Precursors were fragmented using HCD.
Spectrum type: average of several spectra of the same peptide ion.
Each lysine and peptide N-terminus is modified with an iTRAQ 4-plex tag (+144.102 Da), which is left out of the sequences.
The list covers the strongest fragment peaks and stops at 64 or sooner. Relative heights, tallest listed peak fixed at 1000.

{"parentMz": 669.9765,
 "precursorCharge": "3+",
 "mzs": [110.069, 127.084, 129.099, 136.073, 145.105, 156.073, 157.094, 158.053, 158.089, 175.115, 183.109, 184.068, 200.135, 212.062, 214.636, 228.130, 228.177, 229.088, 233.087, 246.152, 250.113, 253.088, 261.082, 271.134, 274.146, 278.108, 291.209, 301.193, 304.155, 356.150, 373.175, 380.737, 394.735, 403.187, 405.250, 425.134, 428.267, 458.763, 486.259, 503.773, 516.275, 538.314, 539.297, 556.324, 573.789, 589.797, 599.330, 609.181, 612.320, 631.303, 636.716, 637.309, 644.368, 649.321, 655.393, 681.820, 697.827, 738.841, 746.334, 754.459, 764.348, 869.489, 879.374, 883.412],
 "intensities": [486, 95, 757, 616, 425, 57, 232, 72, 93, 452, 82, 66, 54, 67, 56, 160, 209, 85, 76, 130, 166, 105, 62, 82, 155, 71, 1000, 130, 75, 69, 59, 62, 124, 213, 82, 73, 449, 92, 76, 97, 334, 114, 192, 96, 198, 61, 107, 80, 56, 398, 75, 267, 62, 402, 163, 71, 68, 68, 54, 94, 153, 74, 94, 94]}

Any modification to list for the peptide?
Yes, it bears phosphorylation on S11.

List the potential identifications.
EEIKQDDDYIS(+79.97)ER 99%

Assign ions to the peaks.
136.073 [immonium Y]; 145.105 [whole tag]; 158.089 [y1-17]; 175.115 [y1]; 246.152 [a1]; 274.146 [b1]; 304.155 [y2]; 373.175 [y3-98]; 394.735 [b4^2]; 403.187 [b2]; 458.763 [b5^2]; 486.259 [y4-98]; 516.275 [b3]; 573.789 [b7^2]; 631.303 [b8^2]; 637.309 [prec-98^3]; 649.321 [y5-98]; 697.827 [y10-98^2]; 764.348 [y6-98]; 879.374 [y7-98]

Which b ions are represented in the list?
b1, b2, b3, b4, b5, b7 and b8.

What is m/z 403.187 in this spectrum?
The ion observed at m/z 403.187 is b2. It represents the first 2 residues (EE), charge 1+.

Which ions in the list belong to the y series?
y1 and y2.